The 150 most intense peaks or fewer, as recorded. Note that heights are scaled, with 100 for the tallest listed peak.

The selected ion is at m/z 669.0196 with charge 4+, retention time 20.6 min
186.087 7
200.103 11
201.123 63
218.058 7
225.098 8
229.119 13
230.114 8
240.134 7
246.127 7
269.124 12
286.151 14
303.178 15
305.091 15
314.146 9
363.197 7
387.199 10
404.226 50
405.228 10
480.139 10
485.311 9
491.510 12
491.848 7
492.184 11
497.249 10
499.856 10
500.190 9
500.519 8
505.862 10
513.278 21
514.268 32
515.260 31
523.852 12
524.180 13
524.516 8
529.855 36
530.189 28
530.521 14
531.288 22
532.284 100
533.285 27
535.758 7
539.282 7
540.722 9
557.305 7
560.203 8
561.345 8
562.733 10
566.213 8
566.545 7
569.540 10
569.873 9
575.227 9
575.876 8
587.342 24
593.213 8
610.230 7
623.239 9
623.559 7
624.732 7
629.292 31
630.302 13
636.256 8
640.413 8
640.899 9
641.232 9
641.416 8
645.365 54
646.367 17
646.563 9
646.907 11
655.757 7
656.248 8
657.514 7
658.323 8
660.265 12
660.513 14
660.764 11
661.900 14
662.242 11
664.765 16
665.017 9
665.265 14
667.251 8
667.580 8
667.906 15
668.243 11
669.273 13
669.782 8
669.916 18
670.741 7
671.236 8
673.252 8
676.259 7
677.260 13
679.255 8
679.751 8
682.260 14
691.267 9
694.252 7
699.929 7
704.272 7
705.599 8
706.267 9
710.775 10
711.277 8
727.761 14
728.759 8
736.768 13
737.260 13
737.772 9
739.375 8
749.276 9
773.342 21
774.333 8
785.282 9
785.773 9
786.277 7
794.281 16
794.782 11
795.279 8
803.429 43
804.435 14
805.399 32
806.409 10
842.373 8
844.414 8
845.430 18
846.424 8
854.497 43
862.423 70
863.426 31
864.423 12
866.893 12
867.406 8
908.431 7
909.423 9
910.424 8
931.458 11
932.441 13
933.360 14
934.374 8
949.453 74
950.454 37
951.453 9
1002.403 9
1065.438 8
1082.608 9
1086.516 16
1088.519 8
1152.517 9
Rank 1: DLERDSGC[Carbamidomethyl]C[Carbamidomethyl]VQNDHSGC[Carbamidomethyl]IQTQR plus a calcium ion in place of two protons (+37.947 Da), site not determined
Reliability: 90%
From protein: Inactive rhomboid protein 2 (RHBDF2, Q6PJF5)
Protein positions: 492-513
Species: Homo sapiens
Neutral mass: 2672.049 Da
Peak annotations:
m/z 303.178: y2
m/z 404.226: y3
m/z 532.284: y4
m/z 645.365: y5
m/z 805.399: y6
m/z 862.423: y7
m/z 949.453: y8
m/z 1086.516: y9
m/z 677.260: y11 2+
m/z 682.260: y17 3+
m/z 229.119: b2
m/z 514.268: b4
m/z 629.292: b5
m/z 773.342: b7
m/z 933.360: b8
m/z 794.281: b13 2+
m/z 623.559: b16 3+
m/z 286.151: y2-NH3
m/z 387.199: y3-NH3
m/z 515.260: y4-NH3
m/z 844.414: y7-H2O
m/z 932.441: y8-NH3
m/z 785.282: b13-H2O 2+
m/z 785.773: b13-NH3 2+
m/z 201.123: a2
m/z 664.765: precursor-NH3 4+
m/z 218.058: int. GC[Carbamidomethyl]
m/z 225.098: int. HS
m/z 230.114: int. QT
m/z 305.091: int. SGC[Carbamidomethyl]
m/z 405.228: y3 isotope
m/z 533.285: y4 isotope
m/z 646.367: y5 isotope
m/z 665.017: precursor-NH3 4+ isotope
m/z 665.265: precursor-NH3 4+ 2nd isotope
m/z 786.277: b13-NH3 2+ isotope
m/z 794.782: b13 2+ isotope
m/z 795.279: b13 2+ 2nd isotope
m/z 806.409: y6 isotope
m/z 863.426: y7 isotope
m/z 864.423: y7 2nd isotope
m/z 950.454: y8 isotope
m/z 951.453: y8 2nd isotope

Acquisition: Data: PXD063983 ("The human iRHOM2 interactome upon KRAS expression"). Biological source: Homo sapiens. Experimental condition: material: cells (anti-HA immunoprecipitate); genotype: HA-iRhom2 wild type; treatment: GFP control; medium: DMEM high glucose with 10% FBS; extract: anti-HA pull-down, on-bead tryptic digest. Digest: trypsin. Setup: Q Exactive, HCD.